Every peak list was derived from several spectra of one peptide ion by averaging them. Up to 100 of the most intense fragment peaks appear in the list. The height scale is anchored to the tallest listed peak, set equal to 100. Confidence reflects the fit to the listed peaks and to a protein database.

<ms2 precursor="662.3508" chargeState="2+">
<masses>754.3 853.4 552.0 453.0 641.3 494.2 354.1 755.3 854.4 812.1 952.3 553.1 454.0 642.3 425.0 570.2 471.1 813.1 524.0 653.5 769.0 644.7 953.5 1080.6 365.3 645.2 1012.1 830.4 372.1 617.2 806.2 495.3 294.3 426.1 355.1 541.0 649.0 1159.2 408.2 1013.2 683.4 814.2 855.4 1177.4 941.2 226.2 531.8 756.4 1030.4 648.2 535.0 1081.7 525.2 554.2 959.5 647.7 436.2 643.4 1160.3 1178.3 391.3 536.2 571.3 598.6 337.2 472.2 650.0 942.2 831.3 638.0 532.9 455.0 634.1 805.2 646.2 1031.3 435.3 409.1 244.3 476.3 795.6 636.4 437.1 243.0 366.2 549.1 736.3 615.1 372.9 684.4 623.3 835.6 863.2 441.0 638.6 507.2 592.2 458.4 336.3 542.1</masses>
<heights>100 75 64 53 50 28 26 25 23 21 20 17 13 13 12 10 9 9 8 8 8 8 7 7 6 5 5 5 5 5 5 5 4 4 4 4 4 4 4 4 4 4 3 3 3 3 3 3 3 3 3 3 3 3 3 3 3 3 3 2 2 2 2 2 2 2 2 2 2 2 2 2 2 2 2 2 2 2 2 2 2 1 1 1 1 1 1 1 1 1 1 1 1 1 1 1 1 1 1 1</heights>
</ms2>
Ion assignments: 494.2 (y4), 641.3 (y5), 754.3 (y6), 853.4 (y7), 952.3 (y8), 1080.6 (y9), 372.1 (b3), 471.1 (b4), 570.2 (b5), 683.4 (b6), 830.4 (b7), 959.5 (b8), 1030.4 (b9), 354.1 (b3-H2O), 453.0 (b4-H2O), 454.0 (b4-H2O iso1), 472.2 (b4 iso1), 495.3 (y4 iso1), 571.3 (b5 iso1), 642.3 (y5 iso1), 684.4 (b6 iso1), 755.3 (y6 iso1), 831.3 (b7 iso1), 854.4 (y7 iso1), 1031.3 (b9 iso1), 1081.7 (y9 iso1)
Hits: {"ENQVVLFEAFK": "near certain, 99%"}
Matched intensity: 60%
Backbone bonds with an ion: 8 of 10
Residues whose order the peaks leave open: E1-N2, F10-K11

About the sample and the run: The sample derives from Escherichia coli. Acquired with CID fragmentation. Low-resolution MS/MS; allow 0.5 m/z on fragment masses.